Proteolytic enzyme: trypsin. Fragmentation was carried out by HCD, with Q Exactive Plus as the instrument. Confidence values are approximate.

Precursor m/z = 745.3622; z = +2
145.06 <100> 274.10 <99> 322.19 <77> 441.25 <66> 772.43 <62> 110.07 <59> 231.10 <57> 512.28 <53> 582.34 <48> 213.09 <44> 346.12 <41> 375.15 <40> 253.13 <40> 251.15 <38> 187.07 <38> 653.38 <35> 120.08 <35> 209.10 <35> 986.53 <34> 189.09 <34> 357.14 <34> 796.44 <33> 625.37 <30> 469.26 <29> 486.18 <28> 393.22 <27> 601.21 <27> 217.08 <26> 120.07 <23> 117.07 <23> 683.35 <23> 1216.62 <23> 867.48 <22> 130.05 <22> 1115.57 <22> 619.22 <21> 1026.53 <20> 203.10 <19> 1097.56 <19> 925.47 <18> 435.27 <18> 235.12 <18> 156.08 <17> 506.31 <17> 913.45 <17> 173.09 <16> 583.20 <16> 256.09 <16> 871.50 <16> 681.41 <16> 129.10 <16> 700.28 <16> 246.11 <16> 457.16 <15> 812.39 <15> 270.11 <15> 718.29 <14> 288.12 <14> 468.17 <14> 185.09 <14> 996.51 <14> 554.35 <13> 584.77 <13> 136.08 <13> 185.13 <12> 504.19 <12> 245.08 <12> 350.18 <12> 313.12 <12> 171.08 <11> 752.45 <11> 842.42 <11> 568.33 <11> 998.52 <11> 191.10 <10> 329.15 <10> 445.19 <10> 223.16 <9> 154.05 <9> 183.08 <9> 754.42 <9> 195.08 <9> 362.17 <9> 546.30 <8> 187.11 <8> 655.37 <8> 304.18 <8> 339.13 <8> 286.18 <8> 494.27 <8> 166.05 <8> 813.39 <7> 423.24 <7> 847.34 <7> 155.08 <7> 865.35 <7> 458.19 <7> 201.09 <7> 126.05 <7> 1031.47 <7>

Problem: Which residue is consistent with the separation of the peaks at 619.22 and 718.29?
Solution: With a residue mass of 99.07, valine (V) matches the gap of 99.07.

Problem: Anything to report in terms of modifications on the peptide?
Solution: No, none.

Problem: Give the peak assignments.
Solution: {"110.07": "Imm-H", "117.07": "a2", "120.07": "y1", "120.08": "Imm-F", "145.06": "b2", "173.09": "y2-H2O", "185.13": "int IA", "187.07": "int GE", "191.10": "y2", "203.10": "int ET-CO", "209.10": "int AH", "213.09": "int ET-H2O", "217.08": "int ED-CO", "223.16": "int HL-CO", "231.10": "int ET", "245.08": "int ED", "246.11": "a3", "251.15": "int HL", "256.09": "b3-H2O", "270.11": "int GET-H2O", "274.10": "b3", "286.18": "y3-H2O", "288.12": "int GET", "322.19": "int IAH", "346.12": "int TED", "357.14": "b4-H2O", "362.17": "int DVF", "375.15": "b4", "393.22": "int AHLA", "423.24": "y4-H2O", "435.27": "int IAHL", "441.25": "y4", "445.19": "int TEDV", "469.26": "int FIAH", "486.18": "b5-H2O", "494.27": "y5-H2O", "504.19": "b5", "512.28": "y5", "584.77": "b11-H2O++", "601.21": "b6-H2O", "619.22": "b6", "625.37": "y6", "700.28": "b7-H2O", "718.29": "b7", "754.42": "y7-H2O", "772.43": "y7", "847.34": "b8-H2O", "865.35": "b8", "871.50": "y8", "986.53": "y9", "1031.47": "b10-H2O", "1097.56": "y10-H2O", "1115.57": "y10", "1216.62": "y11"}

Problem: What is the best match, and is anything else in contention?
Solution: SGETEDVFIAHLAT
Estimated probability: 99%
Alternative assignments: -

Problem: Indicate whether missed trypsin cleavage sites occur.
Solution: Missed sites: 0.

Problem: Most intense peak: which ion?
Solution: The ion b2 gives the peak at m/z 145.06; it corresponds to the first 2 residues (SG), charge 1+.

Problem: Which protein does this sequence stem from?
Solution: phosphopyruvate hydratase (GL50803_0011118, E2RTS6, Giardia intestinalis), residues 391 to 404.

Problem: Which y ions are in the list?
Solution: y1, y2, y4, y5, y6, y7, y8, y9, y10 and y11.